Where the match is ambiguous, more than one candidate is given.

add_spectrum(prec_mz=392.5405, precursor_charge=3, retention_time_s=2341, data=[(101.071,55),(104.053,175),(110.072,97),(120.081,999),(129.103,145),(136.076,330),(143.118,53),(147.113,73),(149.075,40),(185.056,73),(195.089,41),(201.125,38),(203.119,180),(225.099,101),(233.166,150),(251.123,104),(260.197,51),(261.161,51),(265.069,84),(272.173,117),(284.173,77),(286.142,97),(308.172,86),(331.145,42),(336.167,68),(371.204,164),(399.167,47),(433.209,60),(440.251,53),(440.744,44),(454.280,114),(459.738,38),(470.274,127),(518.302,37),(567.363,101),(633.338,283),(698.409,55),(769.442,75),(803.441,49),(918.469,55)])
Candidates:
* FMQAMIGHLK, probability 95%
Modified residues: none
Molecular formula: C53H86N14O12S2
Monoisotopic mass: 1174.5991 Da
Error: +0.5 ppm
Share of listed intensity explained: 49%
Bond coverage: 6 of 9
Protein: Flavohemoprotein (YHB1, P39676)
Position in protein: 367-376
Organism: Saccharomyces cerevisiae
Neutral mass: 1174.600 Da
Specificity: one end was not made by the enzyme
Order taken from the database: F1-Q3, G7-H8
Matched peaks: {"imm Q": 101.071, "imm M": 104.053, "imm H": 110.072, "imm F": 120.081, "y1-H2O": 129.103, "y1": 147.113, "internal GH": 195.089, "a2": 251.123, "y2": 260.197, "internal IGH": 308.172, "internal MQA": 331.145, "y8-NH3++": 440.744, "y4": 454.280, "y5": 567.363, "y6": 698.409, "y7": 769.442}

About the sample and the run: Sample origin: Saccharomyces cerevisiae. The sample: material: mitochondria; method: Orbitrap Exploris 480, DDA positive mode. Digest: trypsin.